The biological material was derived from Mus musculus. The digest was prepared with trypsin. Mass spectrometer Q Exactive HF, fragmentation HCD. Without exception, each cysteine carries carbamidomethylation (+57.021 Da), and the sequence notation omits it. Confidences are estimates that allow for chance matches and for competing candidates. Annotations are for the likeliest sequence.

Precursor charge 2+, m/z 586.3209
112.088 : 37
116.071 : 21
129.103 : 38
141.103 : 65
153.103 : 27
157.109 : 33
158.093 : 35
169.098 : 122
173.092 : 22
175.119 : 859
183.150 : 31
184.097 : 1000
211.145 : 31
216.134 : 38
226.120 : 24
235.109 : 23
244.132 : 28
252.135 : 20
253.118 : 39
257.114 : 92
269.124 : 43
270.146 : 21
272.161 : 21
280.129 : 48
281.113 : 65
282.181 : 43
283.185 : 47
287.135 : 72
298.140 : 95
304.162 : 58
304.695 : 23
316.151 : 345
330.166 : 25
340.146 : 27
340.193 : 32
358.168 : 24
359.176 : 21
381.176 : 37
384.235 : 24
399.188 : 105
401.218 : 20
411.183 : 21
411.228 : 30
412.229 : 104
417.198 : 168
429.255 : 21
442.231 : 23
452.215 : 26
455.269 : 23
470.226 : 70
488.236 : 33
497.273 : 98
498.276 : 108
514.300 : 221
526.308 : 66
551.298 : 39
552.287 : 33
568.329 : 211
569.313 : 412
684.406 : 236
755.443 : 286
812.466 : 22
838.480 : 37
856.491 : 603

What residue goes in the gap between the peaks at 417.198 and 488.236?
The gap amounts to 71.038; the matching residue is alanine (A) at residue mass 71.037.

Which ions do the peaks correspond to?
112.088 → imm R-NH3
141.103 → int. AP-CO
157.109 → y(1)-H2O
158.093 → y(1)-NH3
169.098 → int. AP
173.092 → int. TA
175.119 → y(1)
183.150 → int. PI-CO
211.145 → int. PI
272.161 → int. TAV
282.181 → int. API
287.135 → y(2)-NH3
298.140 → b(2)-H2O
304.162 → y(2)
316.151 → b(2)
330.166 → int. K[Succinyl]T
399.188 → b(3)-H2O
411.228 → int. APIE
417.198 → b(3)
470.226 → b(4)-H2O
488.236 → b(4)
497.273 → y(4)-NH3
514.300 → y(4)
684.406 → y(6)
755.443 → y(7)
838.480 → y(8)-H2O
856.491 → y(8)

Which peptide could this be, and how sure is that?
* SK[Succinyl]TAVAPIER	high, 90%

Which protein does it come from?
ADP/ATP translocase 1 (Slc25a4, P48962), residues 22 to 31; number of other genes with the same peptide: 2.

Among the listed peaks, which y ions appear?
y1, y2, y4, y6, y7 and y8.

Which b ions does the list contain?
b2, b3 and b4.